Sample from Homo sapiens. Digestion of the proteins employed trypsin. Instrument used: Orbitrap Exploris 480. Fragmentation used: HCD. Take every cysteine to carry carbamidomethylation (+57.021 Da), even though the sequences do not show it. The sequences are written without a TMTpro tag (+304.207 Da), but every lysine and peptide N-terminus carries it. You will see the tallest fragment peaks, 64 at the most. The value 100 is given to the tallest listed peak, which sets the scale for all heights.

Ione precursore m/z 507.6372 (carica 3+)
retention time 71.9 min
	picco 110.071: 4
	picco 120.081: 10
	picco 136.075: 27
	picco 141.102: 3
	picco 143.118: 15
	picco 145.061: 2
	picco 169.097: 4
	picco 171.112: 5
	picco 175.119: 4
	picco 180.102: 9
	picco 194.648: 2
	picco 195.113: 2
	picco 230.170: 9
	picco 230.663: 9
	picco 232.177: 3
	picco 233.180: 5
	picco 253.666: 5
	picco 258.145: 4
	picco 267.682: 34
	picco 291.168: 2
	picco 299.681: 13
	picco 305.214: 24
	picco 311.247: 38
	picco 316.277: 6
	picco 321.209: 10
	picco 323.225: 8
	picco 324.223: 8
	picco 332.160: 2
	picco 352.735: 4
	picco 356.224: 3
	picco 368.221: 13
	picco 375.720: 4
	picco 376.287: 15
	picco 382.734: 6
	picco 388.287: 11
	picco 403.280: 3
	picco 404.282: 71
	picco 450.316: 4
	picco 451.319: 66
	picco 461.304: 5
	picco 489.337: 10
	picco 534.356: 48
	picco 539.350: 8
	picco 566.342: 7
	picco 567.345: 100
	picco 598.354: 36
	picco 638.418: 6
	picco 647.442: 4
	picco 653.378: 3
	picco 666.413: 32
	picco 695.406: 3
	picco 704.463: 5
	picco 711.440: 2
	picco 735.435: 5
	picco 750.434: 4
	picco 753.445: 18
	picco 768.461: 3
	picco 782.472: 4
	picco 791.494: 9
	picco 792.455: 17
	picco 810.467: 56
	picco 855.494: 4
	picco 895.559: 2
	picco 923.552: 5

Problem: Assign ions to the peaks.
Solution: y1 451.32, y2 598.35, y2²⁺ 299.68, y3 711.44, y3²⁺ 356.22, y4 768.46, y5 855.49, b1 404.28, b2 567.35, b3 666.41, b4 753.45, b5 810.47, b6 923.55, y2-CH4SO 534.36, y2-CH4SO²⁺ 267.68, y2-NH3²⁺ 291.17, y3-CH4SO 647.44, y3-CH4SO²⁺ 324.22, y4-CH4SO 704.46, y5-CH4SO 791.49, b4-H2O 735.44, b5-H2O 792.46, a1 376.29, a2 539.35, a3 638.42, a5 782.47, a6 895.56, internal GL-CO 143.12, internal SG 145.06, internal GL 171.11, internal SGL 258.15, immonium Y 136.08, whole tag 305.21

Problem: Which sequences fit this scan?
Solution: VYVSGLM[Oxidation]K - 99%

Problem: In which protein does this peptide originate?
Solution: Adipocyte plasma membrane-associated protein (APMAP, Q9HDC9), residues 284 to 291.

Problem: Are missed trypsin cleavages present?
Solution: There are none.

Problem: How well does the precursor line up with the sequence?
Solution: A theoretical m/z of 507.6383 puts the error at -2.1 ppm.

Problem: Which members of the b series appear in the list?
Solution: b1, b2, b3, b4, b5 and b6.